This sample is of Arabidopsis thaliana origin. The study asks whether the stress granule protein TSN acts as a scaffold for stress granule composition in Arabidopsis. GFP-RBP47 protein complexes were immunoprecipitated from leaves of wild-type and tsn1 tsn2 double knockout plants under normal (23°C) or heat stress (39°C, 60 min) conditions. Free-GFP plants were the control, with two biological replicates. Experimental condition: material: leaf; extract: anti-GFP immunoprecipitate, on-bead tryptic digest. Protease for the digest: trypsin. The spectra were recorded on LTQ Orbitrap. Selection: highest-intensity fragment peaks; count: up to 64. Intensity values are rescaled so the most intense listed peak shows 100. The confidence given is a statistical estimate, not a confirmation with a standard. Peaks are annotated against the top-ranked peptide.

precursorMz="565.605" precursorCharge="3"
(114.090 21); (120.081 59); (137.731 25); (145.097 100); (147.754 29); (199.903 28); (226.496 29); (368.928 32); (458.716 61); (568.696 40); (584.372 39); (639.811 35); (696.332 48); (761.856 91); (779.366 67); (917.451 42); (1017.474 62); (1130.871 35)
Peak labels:
a2	145.097
y13^2	761.856
b7	779.366
y9	1017.474
b8^2	458.716
immonium F	120.081
y12^2	696.332
Best match: TAMNLFTHMSEASVR (0.90)
Molecular formula: C71H115N21O23S2
Explained intensity: 58%
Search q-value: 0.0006